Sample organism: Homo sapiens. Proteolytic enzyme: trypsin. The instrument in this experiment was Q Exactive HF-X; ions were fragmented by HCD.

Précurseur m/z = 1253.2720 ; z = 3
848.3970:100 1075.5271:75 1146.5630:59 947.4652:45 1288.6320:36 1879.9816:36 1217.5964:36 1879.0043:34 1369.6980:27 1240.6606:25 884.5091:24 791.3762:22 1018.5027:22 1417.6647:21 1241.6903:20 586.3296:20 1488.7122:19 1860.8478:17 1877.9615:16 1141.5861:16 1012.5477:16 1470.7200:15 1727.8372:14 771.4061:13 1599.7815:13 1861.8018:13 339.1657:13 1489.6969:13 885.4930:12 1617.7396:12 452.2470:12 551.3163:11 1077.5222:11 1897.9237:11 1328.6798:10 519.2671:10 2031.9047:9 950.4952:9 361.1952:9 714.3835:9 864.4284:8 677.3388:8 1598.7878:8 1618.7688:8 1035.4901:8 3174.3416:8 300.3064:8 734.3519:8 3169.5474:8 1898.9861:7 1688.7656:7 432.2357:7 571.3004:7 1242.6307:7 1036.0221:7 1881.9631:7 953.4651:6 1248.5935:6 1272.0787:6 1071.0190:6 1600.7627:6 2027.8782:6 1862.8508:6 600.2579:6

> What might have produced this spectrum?
AGPERFLLQEVETQEGLGDAEAEAAAGAVGGGGTSAWR
Est. probability: 99%
Alternative assignments: none close

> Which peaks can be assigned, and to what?
339.1657 [y6++]; 361.1952 [y2]; 432.2357 [y3]; 519.2671 [y4]; 571.3004 [b10++]; 677.3388 [y6]; 734.3519 [y7]; 771.4061 [b7]; 791.3762 [y8]; 848.3970 [y9]; 864.4284 [b15++]; 884.5091 [b8]; 947.4652 [y10]; 1012.5477 [b9]; 1018.5027 [y11]; 1035.4901 [b19++]; 1071.0190 [b20++]; 1075.5271 [y12]; 1141.5861 [b10]; 1146.5630 [y13]; 1217.5964 [y14]; 1240.6606 [b11]; 1288.6320 [y15]; 1369.6980 [b12]; 1417.6647 [y16]; 1470.7200 [y17-H2O]; 1488.7122 [y17]; 1598.7878 [b14]; 1599.7815 [y18-H2O]; 1600.7627 [y18-NH3]; 1617.7396 [y18]; 1688.7656 [y19]; 1727.8372 [b15]; 1860.8478 [y21]; 1879.9816 [b17-H2O]; 1897.9237 [b17]